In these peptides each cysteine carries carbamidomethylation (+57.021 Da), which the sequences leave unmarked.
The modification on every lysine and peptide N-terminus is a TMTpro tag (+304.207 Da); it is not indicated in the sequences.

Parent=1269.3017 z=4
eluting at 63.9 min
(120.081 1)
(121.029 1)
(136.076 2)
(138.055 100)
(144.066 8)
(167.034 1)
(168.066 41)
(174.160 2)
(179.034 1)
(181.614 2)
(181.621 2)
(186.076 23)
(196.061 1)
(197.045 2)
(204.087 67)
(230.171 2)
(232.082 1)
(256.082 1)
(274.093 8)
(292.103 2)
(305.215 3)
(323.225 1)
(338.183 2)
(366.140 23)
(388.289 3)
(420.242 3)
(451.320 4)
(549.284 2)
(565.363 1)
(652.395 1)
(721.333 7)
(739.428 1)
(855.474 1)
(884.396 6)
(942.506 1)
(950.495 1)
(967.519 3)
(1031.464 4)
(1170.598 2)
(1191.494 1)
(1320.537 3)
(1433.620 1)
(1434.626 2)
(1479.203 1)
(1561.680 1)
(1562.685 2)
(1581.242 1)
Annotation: none made
Candidates: none found

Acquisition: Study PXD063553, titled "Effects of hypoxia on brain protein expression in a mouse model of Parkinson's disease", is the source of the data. Sample source (organism): Mus musculus. Sample conditions: strain: C57BL/6J; material: substantia nigra; extract: phosphopeptide enrichment (Fe-NTA); method: TMTpro multiplex, Orbitrap LC-MS/MS; mixed conditions: alpha-synuclein monomer or preformed fibril injection, normoxia (21% oxygen) or hypoxia (11% oxygen). Enzyme used for proteolysis: trypsin. Fragmentation method: HCD.